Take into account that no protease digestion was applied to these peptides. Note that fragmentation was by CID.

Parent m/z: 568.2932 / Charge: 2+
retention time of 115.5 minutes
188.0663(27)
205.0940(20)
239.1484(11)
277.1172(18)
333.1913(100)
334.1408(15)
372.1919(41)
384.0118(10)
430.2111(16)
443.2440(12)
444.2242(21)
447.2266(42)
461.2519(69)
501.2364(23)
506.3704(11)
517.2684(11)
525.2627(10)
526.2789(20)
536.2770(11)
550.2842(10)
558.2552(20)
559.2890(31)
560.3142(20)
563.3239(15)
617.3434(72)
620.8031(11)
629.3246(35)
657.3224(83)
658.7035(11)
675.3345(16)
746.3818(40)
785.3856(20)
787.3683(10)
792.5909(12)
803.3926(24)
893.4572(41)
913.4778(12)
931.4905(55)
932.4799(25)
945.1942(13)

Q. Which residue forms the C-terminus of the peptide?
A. Tryptophan, symbol W.

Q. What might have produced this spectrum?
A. ELFEGVQKW
ID confidence: 0.99

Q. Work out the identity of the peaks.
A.
333.1913,y2
657.3224,b6-18
617.3434,y5
461.2519,y3
931.4905,b8
447.2266,y7^2
372.1919,b3-18
893.4572,y7
746.3818,y6
559.2890,precursor-18^2
803.3926,b7
501.2364,b4-18
444.2242,y3-17
558.2552,b5-18
785.3856,b7-18
205.0940,y1
560.3142,y4
277.1172,internal FE
675.3345,b6
334.1408,internal FEG
913.4778,b8-18

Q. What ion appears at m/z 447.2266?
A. The m/z 447.2266 peak is y7^2, meaning the last 7 residues (FEGVQKW), charge 2+.